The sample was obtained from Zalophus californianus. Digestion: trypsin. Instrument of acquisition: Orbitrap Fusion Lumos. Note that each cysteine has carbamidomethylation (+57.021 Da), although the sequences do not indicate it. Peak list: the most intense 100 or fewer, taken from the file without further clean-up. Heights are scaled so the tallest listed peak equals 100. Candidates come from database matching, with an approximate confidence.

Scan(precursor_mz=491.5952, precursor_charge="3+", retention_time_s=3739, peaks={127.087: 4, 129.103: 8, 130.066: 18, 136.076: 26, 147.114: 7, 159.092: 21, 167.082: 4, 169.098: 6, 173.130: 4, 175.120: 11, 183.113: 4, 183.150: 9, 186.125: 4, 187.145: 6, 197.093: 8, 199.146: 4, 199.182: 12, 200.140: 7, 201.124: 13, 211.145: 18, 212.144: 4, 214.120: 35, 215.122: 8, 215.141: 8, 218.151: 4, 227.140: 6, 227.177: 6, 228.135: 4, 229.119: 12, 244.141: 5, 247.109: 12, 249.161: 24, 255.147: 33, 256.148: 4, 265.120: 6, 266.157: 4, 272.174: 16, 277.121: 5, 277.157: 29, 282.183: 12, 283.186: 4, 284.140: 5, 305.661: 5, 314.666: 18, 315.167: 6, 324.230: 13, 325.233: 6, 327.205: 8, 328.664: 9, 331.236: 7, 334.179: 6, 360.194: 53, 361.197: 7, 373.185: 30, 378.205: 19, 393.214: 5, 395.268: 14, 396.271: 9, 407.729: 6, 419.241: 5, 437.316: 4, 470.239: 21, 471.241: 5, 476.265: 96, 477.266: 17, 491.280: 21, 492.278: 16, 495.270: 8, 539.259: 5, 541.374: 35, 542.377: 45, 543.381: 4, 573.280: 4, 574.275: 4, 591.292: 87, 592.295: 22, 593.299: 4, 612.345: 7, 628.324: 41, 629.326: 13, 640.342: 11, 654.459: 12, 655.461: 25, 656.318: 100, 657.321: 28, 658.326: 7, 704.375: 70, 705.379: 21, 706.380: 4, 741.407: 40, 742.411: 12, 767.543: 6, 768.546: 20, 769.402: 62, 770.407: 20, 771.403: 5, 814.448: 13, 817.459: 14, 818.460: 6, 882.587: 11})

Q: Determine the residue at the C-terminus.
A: Arginine [R].

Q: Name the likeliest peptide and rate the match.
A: RSEPWLLDGFPR
Probability correct: 99%

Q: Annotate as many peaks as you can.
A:
b5: 656.318
y4: 476.265
y5: 591.292
y6: 704.375
b6: 769.402
a5: 628.324
a6: 741.407
y2-NH3: 255.147
b3: 373.185
b5+i: 657.321
y5+i: 592.295
y6+i: 705.379
imm(W): 159.092
b4: 470.239
b6+i: 770.407
y4+i: 477.266
y2: 272.174
y7: 817.459
a5+i: 629.326
internal LD-CO: 201.124
internal LL-CO: 199.182
a6+i: 742.411
internal LD: 229.119
y1: 175.120
b5²⁺: 328.664
b5+2i: 658.326
internal LL: 227.177
y7+i: 818.460
internal PW: 284.140
b2: 244.141
y3: 419.241
b4+i: 471.241
y5-H2O: 573.280
y6+2i: 706.380
y5+2i: 593.299
y2-NH3+i: 256.148

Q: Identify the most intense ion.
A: The peak at m/z 656.318 is b5: the first 5 residues (RSEPW), charge 1+.

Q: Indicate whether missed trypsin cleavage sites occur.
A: n = 1; after R1.